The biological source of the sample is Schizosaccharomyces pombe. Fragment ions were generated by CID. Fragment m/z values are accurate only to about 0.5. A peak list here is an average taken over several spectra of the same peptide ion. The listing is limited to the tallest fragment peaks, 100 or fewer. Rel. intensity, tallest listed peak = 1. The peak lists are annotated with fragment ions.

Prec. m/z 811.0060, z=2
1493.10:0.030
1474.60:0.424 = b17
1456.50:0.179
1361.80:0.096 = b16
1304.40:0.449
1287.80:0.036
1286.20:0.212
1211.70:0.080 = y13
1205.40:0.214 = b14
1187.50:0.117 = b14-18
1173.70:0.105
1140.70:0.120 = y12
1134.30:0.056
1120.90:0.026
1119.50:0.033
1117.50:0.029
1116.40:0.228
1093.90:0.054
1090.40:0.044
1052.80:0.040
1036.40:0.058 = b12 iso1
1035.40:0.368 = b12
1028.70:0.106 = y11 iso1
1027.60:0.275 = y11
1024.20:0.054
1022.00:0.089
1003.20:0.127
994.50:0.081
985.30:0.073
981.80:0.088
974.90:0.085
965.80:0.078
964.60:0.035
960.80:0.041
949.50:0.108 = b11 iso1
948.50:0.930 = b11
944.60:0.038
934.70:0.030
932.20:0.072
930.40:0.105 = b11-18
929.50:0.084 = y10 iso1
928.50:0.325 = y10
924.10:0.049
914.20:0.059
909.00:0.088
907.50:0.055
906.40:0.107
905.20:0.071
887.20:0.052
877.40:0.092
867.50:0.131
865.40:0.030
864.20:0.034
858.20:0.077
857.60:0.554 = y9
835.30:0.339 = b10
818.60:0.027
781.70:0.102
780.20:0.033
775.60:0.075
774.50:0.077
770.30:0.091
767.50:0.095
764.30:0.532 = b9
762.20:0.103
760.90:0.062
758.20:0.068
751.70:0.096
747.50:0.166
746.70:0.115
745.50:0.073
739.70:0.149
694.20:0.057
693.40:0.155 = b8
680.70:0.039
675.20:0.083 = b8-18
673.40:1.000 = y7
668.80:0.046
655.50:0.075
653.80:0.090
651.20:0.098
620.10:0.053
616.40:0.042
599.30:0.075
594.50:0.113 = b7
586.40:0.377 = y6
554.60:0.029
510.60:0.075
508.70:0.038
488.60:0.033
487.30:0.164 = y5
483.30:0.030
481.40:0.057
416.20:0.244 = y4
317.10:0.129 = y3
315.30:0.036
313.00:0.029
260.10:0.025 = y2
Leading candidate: GAPAIAIVAALSVAVGLK (confidence 0.99)
Modifications: none
Molecular formula: C75H133N19O20
Monoisotopic mass: 1619.9974 Da
Share of listed intensity explained: 56%
From protein: Methylthioribose-1-phosphate isomerase (mri1, O60185)
Protein positions: 47-64
Species: Schizosaccharomyces pombe